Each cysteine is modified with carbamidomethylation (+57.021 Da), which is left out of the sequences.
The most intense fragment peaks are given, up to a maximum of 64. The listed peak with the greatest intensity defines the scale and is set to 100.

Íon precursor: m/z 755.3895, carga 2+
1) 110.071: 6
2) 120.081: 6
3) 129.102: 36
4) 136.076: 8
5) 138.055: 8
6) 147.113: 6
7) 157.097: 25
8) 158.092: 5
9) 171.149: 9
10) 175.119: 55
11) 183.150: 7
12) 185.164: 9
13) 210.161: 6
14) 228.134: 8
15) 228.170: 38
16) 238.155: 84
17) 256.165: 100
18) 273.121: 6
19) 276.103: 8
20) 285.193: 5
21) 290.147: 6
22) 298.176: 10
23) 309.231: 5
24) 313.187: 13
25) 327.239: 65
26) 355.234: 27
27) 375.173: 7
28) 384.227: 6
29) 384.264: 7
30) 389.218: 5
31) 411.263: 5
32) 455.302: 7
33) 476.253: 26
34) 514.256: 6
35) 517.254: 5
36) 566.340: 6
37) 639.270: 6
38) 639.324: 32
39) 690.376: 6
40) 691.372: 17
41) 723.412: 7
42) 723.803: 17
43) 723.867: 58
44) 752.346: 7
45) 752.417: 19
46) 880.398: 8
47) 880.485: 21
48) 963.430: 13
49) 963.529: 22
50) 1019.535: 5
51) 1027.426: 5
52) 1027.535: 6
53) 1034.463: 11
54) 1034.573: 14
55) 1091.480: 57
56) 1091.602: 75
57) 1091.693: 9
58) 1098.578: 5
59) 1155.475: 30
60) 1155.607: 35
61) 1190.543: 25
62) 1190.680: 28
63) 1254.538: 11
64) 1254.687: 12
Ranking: no peptide assigned

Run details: The sample was taken from Homo sapiens. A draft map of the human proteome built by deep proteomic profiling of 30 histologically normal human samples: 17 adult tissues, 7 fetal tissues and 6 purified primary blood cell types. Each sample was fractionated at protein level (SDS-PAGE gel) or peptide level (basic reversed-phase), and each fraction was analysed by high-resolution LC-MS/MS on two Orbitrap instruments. Fragmentation | HCD.